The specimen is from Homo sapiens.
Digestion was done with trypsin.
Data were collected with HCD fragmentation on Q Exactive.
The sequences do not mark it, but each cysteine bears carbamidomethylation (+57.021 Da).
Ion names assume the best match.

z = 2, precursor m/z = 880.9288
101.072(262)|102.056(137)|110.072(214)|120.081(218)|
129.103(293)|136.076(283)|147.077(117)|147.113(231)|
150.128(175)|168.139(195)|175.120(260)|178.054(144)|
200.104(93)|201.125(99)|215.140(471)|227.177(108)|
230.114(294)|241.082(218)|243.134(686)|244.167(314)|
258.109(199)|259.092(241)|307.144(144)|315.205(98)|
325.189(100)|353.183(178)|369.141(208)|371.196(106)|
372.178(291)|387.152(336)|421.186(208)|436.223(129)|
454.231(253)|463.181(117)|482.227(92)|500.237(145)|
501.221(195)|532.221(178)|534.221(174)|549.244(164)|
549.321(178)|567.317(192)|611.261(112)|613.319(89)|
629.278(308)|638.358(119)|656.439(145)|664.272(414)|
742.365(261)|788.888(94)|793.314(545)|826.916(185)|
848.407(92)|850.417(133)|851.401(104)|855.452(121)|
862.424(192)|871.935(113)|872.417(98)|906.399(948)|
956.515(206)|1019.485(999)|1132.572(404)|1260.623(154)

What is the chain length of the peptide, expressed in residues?
Peptide length = 14 residues.

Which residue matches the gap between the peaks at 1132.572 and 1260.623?
That is a gap of 128.051, so it matches glutamine (Q) (residue mass 128.059).

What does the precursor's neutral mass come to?
It comes to 1759.843 Da, via (m/z − 1.00728) × 2.

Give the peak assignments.
Imm-Q: 101.072
Imm-E: 102.056
y1-H2O: 129.103
y1: 147.113
a2: 215.140
II internal: 227.177
EQ-CO internal: 230.114
EE-H2O internal: 241.082
b2: 243.134
EQ internal: 258.109
EE internal: 259.092
y2: 307.144
EQI-H2O internal: 353.183
EEQ-H2O internal: 369.141
EQI internal: 371.196
b3: 372.178
EEQ internal: 387.152
y3: 421.186
EEQI internal: 500.237
b4: 501.221
y4-NH3: 532.221
y4: 549.244
b5-H2O: 611.261
b5: 629.278
y5: 664.272
b6: 742.365
y6: 793.314
b7: 855.452
precursor-NH3^2: 872.417
y7: 906.399
y8: 1019.485
y9: 1132.572
y10: 1260.623

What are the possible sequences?
- LEEEQIILEDQNCK, 99%